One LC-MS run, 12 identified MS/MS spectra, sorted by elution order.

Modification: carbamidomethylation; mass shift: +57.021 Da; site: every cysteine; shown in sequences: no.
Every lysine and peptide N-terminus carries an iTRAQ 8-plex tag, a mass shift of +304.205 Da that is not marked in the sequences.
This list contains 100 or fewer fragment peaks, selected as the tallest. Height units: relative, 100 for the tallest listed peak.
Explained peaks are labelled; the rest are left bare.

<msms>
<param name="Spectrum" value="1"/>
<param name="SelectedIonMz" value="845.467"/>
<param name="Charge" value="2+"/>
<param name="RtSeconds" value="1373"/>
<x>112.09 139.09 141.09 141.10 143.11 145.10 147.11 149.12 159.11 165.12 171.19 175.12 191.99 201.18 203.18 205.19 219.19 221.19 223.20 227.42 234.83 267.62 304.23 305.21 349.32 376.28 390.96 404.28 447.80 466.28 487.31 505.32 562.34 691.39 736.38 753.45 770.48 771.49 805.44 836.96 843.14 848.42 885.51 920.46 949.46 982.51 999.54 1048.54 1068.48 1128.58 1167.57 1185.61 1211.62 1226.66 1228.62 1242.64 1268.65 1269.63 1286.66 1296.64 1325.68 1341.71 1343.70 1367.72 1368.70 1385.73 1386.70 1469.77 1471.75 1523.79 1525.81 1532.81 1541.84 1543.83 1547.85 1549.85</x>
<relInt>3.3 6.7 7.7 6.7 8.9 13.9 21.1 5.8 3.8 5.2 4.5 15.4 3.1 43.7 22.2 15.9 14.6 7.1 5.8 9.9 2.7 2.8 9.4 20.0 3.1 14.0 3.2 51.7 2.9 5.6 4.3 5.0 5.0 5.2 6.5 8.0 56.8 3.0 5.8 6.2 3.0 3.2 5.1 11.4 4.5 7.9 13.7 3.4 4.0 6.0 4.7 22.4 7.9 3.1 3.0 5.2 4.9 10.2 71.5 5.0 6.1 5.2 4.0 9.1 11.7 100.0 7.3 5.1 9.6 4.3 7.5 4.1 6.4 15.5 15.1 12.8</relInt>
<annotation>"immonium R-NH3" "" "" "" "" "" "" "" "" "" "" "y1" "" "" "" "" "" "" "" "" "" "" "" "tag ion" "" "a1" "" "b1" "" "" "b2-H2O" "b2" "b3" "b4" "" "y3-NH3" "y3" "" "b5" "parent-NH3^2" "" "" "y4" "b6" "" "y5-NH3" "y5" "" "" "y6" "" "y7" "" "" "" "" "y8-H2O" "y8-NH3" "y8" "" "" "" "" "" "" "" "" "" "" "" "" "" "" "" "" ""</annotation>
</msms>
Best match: VTGENDKYR
Confidence: 99%
Modifications: only the fixed ones
Formula: C59[13C]14H120N20[15N]2O23
Theoretical neutral mass: 1688.9307 Da
Bond coverage: 7 of 8

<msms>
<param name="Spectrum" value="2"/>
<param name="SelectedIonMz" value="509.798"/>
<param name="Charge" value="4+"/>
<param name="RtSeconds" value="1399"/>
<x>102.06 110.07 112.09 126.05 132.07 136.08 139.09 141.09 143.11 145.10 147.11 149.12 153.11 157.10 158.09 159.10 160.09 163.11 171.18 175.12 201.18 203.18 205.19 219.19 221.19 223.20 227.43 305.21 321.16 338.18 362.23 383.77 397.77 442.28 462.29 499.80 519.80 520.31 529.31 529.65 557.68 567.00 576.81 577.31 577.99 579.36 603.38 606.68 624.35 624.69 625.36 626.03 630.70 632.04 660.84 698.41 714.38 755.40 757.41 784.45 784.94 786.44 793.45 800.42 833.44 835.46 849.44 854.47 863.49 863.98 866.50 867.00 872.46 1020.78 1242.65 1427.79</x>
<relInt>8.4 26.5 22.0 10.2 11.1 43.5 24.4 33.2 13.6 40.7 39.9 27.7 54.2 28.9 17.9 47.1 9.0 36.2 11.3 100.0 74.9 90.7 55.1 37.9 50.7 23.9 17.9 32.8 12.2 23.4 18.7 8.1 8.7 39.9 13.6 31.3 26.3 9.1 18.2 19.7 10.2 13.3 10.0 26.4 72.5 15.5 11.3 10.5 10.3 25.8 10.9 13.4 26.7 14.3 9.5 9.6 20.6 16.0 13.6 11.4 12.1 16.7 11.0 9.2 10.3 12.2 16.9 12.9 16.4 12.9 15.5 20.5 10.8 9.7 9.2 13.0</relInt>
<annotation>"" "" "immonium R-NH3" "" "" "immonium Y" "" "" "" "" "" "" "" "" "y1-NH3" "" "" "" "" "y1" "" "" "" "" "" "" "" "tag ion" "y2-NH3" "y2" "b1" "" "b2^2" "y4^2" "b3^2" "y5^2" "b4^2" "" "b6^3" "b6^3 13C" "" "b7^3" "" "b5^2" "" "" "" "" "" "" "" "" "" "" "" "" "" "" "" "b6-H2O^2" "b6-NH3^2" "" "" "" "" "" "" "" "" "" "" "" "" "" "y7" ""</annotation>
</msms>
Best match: GKEDDKIYR
Confidence: 99%
Modifications: only the fixed ones
Formula: C69[13C]21H150N23[15N]3O26
Theoretical neutral mass: 2035.1830 Da
Bond coverage: 8 of 8

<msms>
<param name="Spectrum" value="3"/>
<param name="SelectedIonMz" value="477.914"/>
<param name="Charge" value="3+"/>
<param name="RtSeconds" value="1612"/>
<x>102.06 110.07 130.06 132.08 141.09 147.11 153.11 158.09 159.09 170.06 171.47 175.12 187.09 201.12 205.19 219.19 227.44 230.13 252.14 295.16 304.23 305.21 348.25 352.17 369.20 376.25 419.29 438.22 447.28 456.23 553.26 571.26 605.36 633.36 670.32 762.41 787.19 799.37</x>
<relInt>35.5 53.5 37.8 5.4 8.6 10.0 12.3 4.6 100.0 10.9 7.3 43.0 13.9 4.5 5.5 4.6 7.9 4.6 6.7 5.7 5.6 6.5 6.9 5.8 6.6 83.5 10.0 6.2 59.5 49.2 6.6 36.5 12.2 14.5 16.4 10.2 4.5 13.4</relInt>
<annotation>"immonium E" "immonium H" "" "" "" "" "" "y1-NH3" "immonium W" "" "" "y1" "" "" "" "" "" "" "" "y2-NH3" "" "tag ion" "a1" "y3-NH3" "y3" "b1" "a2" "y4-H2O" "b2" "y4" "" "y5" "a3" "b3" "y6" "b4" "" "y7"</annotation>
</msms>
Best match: AAWEVDSGHR
Confidence: 99%
Modifications: only the fixed ones
Formula: C55[13C]7H94N19[15N]O19
Theoretical neutral mass: 1430.7209 Da
Bond coverage: 8 of 9
Source protein: Medium-chain specific acyl-CoA dehydrogenase, mitochondrial (LOC102179380, A0A452EIK9)
Protein positions: 385-394
Taxon: Capra hircus

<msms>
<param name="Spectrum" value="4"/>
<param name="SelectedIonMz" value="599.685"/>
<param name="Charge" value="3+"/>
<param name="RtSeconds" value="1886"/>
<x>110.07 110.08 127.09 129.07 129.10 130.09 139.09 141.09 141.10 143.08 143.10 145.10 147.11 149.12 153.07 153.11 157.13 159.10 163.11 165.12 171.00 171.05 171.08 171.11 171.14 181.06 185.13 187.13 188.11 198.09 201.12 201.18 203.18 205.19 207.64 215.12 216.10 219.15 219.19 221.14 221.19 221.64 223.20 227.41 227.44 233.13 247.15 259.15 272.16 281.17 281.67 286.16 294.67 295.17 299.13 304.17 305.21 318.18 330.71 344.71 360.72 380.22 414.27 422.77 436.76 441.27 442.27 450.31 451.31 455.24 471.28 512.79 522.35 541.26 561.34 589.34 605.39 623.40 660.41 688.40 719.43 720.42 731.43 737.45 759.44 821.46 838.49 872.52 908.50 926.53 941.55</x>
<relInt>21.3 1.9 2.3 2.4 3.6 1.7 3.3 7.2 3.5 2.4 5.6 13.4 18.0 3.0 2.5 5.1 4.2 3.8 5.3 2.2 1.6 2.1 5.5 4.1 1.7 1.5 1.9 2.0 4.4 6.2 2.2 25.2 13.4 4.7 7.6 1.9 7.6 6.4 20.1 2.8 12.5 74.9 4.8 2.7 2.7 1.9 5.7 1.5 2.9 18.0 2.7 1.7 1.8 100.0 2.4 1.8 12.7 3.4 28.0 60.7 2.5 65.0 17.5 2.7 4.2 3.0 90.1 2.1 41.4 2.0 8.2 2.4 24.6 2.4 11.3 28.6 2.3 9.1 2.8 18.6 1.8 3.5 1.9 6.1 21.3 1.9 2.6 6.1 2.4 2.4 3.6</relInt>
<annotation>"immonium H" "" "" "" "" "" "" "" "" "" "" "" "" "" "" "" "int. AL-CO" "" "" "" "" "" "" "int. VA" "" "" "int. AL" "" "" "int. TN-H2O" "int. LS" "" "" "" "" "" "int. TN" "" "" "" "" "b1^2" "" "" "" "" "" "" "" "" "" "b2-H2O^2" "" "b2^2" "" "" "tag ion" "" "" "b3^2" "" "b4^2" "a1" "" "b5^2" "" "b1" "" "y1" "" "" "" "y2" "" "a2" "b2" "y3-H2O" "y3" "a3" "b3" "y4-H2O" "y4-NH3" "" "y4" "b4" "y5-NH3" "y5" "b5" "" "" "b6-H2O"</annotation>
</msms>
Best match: HFVALSTNTAK
Confidence: 99%
Modifications: only the fixed ones
Formula: C67[13C]14H133N21[15N]2O22
Theoretical neutral mass: 1796.0406 Da
Bond coverage: 10 of 10

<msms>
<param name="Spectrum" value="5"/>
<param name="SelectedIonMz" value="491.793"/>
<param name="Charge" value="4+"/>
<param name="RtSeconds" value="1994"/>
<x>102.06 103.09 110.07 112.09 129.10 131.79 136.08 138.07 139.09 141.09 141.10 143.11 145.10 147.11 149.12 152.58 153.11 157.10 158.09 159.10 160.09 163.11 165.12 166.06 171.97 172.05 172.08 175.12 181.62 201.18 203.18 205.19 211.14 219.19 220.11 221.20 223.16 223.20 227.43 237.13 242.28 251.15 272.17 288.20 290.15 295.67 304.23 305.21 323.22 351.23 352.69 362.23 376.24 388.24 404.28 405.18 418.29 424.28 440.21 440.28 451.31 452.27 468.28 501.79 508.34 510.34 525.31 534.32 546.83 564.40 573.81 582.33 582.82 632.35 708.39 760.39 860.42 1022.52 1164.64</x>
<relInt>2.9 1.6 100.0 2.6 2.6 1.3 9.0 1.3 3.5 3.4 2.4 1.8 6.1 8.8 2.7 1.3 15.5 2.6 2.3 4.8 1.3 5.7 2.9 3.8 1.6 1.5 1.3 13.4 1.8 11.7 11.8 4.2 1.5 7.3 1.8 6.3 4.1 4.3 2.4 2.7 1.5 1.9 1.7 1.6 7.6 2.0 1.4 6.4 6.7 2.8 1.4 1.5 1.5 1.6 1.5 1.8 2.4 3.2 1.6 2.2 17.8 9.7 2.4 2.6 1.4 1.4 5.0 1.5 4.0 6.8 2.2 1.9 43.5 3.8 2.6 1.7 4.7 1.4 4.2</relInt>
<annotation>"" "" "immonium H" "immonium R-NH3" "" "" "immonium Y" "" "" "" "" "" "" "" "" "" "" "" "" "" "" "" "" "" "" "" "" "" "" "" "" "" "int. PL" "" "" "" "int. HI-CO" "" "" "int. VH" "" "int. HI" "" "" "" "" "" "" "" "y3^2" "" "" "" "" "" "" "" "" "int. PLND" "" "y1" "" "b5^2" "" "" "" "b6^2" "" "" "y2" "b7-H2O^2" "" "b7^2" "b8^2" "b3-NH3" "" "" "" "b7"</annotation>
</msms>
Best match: TYRPLNDVHIK
Confidence: 95%
Modifications: only the fixed ones
Formula: C75[13C]14H146N24[15N]2O23
Theoretical neutral mass: 1963.1465 Da
Bond coverage: 6 of 10

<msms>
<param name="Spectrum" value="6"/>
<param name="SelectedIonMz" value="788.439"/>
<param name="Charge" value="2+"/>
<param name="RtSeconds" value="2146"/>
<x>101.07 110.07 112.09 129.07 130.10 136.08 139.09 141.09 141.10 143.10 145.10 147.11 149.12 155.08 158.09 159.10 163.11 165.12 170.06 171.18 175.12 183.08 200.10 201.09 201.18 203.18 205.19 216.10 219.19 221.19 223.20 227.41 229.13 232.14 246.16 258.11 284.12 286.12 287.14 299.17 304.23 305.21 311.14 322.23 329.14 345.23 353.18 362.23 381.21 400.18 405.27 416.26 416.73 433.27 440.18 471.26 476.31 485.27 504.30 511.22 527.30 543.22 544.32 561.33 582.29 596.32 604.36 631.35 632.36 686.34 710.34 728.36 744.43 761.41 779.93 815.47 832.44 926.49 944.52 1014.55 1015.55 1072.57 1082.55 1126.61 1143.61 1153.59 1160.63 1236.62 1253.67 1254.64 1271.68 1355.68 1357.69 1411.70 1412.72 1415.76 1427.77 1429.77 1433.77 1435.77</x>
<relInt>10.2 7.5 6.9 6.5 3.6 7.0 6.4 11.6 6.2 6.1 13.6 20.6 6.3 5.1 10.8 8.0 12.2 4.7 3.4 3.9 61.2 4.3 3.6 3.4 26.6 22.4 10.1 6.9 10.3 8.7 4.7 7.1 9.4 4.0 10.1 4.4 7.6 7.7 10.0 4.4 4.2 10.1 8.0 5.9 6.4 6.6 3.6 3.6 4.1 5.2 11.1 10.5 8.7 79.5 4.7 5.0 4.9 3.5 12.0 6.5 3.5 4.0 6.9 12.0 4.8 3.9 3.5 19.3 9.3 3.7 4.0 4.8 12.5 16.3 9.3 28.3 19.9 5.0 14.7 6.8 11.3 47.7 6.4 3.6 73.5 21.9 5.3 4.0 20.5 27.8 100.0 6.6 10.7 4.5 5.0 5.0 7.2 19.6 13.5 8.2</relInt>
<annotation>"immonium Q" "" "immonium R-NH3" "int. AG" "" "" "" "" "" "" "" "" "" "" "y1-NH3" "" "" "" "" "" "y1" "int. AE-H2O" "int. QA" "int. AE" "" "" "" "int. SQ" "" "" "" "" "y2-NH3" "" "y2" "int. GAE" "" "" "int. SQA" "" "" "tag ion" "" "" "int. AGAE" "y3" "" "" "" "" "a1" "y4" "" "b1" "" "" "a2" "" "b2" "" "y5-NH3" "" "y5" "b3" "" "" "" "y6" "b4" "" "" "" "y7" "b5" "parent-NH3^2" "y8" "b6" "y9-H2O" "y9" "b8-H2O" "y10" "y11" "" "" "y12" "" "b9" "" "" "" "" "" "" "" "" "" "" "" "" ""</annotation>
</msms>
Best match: QAGAEALSQAVAR
Confidence: 99%
Modifications: only the fixed ones
Formula: C59[13C]7H114N21[15N]O22
Theoretical neutral mass: 1574.8683 Da
Bond coverage: 12 of 12

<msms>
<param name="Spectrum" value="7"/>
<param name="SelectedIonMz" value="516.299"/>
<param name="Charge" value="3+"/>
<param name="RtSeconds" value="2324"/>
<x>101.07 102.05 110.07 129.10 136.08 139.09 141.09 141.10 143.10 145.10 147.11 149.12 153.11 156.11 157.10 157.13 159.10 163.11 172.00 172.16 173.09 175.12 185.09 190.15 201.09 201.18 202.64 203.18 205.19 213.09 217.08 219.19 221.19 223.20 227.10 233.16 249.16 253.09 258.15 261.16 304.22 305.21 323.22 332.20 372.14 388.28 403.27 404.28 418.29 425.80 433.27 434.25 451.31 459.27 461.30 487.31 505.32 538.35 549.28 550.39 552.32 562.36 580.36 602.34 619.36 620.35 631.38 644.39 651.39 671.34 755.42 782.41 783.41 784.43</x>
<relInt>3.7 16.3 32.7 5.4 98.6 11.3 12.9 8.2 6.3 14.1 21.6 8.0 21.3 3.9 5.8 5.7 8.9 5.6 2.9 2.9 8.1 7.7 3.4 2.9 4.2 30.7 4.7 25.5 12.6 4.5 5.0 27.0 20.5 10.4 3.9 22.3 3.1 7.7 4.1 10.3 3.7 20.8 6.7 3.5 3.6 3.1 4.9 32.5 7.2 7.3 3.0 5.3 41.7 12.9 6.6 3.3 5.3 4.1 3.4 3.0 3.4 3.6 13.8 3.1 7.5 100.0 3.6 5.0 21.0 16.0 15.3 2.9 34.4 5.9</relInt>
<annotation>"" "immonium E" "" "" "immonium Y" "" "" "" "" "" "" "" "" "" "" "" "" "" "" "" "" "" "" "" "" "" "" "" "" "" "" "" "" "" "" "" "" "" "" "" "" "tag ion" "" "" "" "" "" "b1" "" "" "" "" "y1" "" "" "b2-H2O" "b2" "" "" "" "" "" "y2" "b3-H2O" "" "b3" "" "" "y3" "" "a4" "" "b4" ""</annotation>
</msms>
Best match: VTDYIAEK
Confidence: 99%
Modifications: only the fixed ones
Formula: C56[13C]14H115N15[15N]2O21
Theoretical neutral mass: 1545.8864 Da
Bond coverage: 7 of 7

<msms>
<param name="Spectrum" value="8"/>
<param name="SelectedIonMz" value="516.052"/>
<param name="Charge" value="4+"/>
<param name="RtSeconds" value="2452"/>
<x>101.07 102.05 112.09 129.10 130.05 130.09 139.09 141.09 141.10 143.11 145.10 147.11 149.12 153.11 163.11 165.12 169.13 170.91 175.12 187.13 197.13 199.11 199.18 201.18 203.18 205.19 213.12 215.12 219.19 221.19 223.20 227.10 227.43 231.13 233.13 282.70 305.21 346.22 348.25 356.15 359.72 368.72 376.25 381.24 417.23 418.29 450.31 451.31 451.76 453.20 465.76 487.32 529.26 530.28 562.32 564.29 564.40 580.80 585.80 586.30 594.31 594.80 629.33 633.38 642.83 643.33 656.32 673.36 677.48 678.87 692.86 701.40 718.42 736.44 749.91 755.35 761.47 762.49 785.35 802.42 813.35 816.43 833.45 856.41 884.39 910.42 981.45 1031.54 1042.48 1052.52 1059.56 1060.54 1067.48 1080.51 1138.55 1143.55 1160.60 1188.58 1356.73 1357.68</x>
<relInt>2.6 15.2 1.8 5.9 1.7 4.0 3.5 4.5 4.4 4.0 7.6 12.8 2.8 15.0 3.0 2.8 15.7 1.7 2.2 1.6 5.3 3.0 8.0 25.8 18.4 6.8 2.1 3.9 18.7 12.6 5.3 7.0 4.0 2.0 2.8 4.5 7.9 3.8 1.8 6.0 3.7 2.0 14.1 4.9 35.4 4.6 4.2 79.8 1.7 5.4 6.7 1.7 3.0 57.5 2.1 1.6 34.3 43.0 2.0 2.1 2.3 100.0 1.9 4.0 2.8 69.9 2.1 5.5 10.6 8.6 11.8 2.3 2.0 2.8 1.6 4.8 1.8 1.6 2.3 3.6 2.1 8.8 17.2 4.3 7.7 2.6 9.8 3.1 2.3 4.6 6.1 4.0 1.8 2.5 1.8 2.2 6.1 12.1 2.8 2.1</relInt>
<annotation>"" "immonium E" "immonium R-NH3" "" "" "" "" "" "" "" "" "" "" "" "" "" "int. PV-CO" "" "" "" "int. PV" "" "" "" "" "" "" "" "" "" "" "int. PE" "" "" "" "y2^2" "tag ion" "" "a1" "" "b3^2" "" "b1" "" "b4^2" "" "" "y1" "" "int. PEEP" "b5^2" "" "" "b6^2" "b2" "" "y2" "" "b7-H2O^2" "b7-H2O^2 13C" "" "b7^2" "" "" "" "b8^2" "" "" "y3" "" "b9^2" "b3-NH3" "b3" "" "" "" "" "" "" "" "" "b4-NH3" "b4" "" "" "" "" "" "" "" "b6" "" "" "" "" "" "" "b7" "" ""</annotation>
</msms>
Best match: AWRDPEEPVLLK
Confidence: 99%
Modifications: only the fixed ones
Formula: C81[13C]14H153N23[15N]2O25
Theoretical neutral mass: 2060.1880 Da
Bond coverage: 11 of 11

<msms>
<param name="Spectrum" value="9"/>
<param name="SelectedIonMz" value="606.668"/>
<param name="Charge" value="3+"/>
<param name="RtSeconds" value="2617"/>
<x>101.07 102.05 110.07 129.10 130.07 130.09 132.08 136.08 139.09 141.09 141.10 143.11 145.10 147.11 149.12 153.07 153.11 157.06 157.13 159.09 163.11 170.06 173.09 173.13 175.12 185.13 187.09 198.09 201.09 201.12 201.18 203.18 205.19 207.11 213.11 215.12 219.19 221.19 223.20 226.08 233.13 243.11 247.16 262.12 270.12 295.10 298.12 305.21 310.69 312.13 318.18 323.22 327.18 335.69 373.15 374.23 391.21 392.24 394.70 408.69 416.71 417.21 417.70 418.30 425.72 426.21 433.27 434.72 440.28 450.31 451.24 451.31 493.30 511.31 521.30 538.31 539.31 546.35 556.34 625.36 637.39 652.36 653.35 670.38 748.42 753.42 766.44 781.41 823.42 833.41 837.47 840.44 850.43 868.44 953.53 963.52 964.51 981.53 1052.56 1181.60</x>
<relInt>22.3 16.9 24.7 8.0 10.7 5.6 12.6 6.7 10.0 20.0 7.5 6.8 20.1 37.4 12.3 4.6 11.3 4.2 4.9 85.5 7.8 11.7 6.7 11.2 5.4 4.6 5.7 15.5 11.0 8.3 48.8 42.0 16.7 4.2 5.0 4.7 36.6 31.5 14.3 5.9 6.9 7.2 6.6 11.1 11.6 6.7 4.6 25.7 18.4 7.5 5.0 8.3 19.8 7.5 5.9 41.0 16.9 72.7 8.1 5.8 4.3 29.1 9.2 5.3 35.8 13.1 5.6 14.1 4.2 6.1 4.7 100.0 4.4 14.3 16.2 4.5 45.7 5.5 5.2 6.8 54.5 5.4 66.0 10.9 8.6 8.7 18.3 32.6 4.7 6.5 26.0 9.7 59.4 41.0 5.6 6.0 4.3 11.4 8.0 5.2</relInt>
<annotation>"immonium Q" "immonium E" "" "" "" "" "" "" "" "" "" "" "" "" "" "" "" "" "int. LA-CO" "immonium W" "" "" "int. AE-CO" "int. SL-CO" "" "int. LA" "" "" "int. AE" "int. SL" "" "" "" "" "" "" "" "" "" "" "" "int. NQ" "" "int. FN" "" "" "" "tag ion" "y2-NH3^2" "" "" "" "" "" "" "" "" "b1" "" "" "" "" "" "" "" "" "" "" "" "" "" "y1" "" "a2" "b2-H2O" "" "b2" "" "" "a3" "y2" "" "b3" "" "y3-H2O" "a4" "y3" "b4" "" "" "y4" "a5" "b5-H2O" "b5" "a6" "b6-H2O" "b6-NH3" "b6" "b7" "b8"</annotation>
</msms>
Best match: SFNQSLAEWK
Confidence: 99%
Modifications: only the fixed ones
Formula: C69[13C]14H128N20[15N]2O23
Theoretical neutral mass: 1816.9933 Da
Bond coverage: 9 of 9

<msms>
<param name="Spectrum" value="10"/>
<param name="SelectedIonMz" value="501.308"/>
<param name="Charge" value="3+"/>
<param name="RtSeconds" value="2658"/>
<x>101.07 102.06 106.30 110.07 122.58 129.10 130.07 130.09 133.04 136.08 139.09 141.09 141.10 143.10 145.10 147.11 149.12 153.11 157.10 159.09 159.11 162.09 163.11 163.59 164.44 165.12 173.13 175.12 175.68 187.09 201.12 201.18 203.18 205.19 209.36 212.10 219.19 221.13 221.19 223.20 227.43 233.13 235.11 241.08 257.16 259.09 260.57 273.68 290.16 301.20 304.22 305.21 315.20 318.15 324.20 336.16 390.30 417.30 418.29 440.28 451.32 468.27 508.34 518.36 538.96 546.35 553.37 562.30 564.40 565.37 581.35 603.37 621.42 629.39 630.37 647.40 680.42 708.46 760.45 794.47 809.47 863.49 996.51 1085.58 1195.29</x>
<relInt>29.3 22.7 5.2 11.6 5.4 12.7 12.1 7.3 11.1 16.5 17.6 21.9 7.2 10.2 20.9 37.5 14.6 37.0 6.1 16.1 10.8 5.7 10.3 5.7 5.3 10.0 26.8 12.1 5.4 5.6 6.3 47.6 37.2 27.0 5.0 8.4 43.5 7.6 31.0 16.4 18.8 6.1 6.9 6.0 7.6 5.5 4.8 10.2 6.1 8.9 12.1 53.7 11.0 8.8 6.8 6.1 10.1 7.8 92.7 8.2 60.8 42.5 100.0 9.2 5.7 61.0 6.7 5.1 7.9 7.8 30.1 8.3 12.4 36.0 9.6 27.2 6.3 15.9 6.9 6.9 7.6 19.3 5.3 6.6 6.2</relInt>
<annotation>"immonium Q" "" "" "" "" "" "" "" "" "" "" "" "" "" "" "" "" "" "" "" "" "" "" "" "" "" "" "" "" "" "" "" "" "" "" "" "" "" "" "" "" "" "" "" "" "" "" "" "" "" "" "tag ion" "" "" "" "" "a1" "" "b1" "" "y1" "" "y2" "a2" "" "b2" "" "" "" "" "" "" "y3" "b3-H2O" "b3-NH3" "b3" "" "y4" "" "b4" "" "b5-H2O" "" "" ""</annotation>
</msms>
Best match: LQTFSLGK
Confidence: 99%
Modifications: only the fixed ones
Formula: C55[13C]14H116N16[15N]2O18
Theoretical neutral mass: 1500.9125 Da
Bond coverage: 7 of 7

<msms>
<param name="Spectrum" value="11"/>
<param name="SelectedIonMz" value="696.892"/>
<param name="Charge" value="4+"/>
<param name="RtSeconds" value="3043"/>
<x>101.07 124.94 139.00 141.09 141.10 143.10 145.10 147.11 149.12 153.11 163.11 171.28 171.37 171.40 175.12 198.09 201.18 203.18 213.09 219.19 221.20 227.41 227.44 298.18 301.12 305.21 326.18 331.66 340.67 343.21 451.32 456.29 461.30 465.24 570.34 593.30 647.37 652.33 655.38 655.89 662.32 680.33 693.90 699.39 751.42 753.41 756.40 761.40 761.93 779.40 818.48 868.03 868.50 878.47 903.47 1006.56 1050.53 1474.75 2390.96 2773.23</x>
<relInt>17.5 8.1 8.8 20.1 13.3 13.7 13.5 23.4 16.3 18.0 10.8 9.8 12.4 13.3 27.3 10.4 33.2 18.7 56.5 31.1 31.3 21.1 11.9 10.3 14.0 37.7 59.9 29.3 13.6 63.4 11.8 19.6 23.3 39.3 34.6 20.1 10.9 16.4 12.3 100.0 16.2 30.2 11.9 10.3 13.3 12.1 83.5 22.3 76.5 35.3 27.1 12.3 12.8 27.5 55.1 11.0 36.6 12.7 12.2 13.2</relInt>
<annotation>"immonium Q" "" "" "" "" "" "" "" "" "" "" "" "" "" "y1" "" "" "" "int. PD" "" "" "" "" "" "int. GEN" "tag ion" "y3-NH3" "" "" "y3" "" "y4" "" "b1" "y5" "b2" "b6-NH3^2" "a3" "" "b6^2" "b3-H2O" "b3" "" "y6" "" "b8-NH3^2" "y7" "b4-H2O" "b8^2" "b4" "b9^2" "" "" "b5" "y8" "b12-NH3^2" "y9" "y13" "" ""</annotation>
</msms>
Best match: CQSVVKPDIVFFGENLPAR
Confidence: 90%
Modifications: only the fixed ones
Formula: C112[13C]14H202N32[15N]2O34S
Theoretical neutral mass: 2783.5254 Da
Bond coverage: 16 of 18

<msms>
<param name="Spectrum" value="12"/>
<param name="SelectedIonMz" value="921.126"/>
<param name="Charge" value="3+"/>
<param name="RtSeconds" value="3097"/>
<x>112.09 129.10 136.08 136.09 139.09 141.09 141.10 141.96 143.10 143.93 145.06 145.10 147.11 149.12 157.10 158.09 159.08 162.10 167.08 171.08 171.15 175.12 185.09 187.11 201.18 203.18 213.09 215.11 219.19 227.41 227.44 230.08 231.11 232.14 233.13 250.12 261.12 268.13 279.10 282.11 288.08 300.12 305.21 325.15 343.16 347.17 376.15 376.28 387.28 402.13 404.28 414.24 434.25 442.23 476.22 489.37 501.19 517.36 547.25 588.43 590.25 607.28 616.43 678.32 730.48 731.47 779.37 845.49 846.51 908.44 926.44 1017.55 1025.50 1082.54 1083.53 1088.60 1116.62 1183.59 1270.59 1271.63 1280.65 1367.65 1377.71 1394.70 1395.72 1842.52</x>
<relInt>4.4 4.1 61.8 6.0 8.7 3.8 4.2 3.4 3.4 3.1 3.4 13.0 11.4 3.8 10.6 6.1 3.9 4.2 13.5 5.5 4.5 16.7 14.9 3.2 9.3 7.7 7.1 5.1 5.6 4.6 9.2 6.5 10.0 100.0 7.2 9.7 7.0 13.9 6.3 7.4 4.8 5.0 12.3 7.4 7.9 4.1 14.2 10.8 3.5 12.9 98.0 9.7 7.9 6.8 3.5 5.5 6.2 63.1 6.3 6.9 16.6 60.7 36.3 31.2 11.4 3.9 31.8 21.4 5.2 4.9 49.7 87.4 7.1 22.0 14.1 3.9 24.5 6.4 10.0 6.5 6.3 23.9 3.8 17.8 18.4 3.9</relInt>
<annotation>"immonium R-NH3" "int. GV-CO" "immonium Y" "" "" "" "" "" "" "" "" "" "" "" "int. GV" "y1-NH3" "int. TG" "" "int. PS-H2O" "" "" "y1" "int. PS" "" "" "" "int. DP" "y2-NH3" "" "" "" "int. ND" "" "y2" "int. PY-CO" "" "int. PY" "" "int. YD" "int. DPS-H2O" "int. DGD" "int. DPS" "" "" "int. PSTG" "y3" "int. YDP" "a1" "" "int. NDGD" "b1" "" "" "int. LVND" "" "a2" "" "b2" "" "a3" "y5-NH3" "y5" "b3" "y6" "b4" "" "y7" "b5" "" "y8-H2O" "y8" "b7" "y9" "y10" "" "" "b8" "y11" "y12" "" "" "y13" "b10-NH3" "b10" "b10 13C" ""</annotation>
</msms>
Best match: VLVNDGDVYDPSTGVFTAPYDGR
Confidence: 99%
Modifications: only the fixed ones
Formula: C116[13C]7H185N30[15N]O41
Theoretical neutral mass: 2760.3549 Da
Bond coverage: 19 of 22

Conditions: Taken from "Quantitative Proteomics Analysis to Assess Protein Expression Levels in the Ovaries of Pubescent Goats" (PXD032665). The sample was taken from Capra hircus. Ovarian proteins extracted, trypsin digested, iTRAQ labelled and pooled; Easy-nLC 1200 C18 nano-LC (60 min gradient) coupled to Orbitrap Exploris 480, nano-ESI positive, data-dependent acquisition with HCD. Sample details: strain: Anhui white goat; material: ovary; itraq mix: prepubertal and pubertal ovaries. The peptides result from digestion with trypsin.